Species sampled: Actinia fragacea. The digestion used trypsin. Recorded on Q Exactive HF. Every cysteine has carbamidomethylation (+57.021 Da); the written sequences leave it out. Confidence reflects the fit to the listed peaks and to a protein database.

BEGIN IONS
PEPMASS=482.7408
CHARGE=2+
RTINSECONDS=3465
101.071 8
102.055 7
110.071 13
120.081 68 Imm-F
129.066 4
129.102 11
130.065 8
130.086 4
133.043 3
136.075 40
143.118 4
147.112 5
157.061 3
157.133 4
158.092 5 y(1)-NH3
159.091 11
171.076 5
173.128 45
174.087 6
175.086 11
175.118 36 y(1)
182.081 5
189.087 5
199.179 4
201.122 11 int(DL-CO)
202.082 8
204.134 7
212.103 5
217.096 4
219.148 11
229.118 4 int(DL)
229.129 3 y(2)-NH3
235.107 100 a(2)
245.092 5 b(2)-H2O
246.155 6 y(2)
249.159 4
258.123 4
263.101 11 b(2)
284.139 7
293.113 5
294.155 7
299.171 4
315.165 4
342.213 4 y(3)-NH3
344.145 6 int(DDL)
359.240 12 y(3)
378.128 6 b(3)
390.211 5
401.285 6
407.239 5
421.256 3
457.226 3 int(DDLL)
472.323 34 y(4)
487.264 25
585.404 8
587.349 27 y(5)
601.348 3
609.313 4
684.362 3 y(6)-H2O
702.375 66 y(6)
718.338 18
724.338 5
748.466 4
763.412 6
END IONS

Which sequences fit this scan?
DFDDLLAR, confident

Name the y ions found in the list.
y1, y2, y3, y4, y5 and y6.